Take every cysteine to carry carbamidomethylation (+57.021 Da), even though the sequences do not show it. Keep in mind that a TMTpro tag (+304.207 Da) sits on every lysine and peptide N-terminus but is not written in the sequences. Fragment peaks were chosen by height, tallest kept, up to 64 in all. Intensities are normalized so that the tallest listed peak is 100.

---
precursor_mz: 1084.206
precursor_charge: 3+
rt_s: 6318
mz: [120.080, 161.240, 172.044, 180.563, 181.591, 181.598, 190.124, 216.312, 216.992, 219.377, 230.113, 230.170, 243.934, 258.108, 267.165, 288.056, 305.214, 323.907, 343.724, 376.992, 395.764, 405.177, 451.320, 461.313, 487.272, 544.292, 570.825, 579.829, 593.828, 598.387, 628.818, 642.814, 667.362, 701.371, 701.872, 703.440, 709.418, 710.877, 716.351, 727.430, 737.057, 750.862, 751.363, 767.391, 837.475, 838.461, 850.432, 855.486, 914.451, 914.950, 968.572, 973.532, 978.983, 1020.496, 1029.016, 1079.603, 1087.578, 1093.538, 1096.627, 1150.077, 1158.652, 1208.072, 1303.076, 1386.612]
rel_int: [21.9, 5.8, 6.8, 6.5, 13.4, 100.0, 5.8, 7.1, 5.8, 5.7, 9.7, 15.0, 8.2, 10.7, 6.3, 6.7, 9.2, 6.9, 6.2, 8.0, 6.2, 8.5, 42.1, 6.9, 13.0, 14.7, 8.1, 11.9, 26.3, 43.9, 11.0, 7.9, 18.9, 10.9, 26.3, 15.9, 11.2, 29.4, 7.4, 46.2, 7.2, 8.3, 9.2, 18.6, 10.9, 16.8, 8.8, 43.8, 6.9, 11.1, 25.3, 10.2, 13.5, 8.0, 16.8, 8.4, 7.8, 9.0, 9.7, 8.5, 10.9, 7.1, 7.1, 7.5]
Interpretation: RIEGGSS(+79.97)NVFSMFEQTQIQEFK (leaning, 75%); or RIEGGS(+79.97)SNVFSMFEQTQIQEFK (doubtful, 25%)
The doubt is over which residue is modified.
Ions assigned (top candidate): y1 (451.320); y2 (598.387); y3 (727.430); y4 (855.486); y5 (968.572); y6 (1096.627); b1 (461.313); b3 (703.440); b9^2 (642.814); b10^2 (716.351); y3-H2O (709.418); y4-H2O (837.475); y4-NH3 (838.461); y6-NH3 (1079.603); b7-H3PO4 (973.532); b7-H3PO4^2 (487.272); b8-H3PO4 (1087.578); b8-H3PO4^2 (544.292); b9-H3PO4^2 (593.828); b10-H3PO4^2 (667.362); b11-H3PO4^2 (710.877); b11-H2O^2 (750.862); b14-H3PO4^2 (914.451); int QT (230.113); int EQ (258.108); int FEQ (405.177); immonium F (120.080); whole tag (305.214); b11-H2O^2 isotope (751.363); b14-H3PO4^2 isotope (914.950)

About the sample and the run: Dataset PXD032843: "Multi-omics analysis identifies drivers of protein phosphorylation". The sample was sourced from Mus musculus. Experimental condition: strain: Collaborative Cross strains (mixed in multiplex); material: heart; treatment: fasted 6 hours; extract: Fe-NTA phosphopeptide enrichment; multiplexed samples: male and female mice of 58 Collaborative Cross strains plus pooled reference. Digestion: trypsin. Acquired with HCD fragmentation.